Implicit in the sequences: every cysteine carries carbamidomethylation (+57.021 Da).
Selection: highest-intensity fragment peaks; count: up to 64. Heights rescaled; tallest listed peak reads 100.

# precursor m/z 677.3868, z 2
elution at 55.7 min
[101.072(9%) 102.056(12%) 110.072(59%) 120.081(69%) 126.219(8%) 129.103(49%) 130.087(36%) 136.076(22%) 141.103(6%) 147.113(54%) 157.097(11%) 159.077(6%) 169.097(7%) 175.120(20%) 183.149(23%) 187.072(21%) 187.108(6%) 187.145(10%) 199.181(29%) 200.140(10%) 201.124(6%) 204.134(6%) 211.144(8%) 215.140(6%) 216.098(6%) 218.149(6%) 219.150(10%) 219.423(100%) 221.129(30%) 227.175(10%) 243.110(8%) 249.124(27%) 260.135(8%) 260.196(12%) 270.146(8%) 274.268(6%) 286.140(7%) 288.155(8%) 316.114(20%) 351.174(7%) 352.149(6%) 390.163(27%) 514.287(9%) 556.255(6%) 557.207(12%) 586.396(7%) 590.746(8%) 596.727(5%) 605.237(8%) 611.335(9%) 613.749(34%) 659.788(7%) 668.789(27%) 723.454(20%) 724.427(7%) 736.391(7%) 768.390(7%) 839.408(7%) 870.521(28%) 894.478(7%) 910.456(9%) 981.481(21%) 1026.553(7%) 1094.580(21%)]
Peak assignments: 147.113 (y1), 260.196 (y2), 586.396 (y6), 723.454 (y7), 870.521 (y8), 243.110 (b3), 768.390 (b7), 839.408 (b8), 910.456 (b9), 981.481 (b10), 1094.580 (b11), 129.103 (y1-H2O), 130.087 (y1-NH3), 101.072 (a2), 110.072 (immonium H), 120.081 (immonium F)
Potential peptides:
  AGNQLFHAAALLK	high, 99%
Mods: none
Formula: C62H100N18O16
Calculated mass: 1352.7565 Da
Error: +1.9 ppm
Order not fixed by the main ion series: A1-N3, Q4-L5

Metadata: The sample material stems from Drosophila melanogaster. Sample details: material: flight muscle. Protease: trypsin. The mass spectrometer used was Q Exactive HF, with HCD as the fragmentation method.